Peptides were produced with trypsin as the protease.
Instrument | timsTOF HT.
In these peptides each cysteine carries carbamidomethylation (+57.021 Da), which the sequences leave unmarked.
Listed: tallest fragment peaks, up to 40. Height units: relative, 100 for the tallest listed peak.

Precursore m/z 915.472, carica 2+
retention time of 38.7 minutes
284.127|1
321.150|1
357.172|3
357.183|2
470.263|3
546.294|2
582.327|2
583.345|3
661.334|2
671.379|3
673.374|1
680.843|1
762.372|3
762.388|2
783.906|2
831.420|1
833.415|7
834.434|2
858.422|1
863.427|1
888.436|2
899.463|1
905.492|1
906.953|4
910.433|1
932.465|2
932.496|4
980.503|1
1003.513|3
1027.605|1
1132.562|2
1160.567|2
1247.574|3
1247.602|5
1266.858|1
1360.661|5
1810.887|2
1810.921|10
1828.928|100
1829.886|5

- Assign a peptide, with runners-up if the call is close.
  NLELIDEAVATDDQRK
Conf.: 99%

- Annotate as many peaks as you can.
  y7 833.42 | y12 1360.66 | precursor-NH3++ 906.95 | b4 470.26 | y9 1003.51 | b5 583.35 | y11 1247.57 | b3 357.17 | y6 762.37 | y10 1132.56 | y5 661.33 | y8 932.47 | y4 546.29 | y12++ 680.84 | b9-NH3 980.50

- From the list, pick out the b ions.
  b3, b4 and b5.

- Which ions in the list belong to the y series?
  y4, y5, y6, y7, y8, y9, y10, y11 and y12.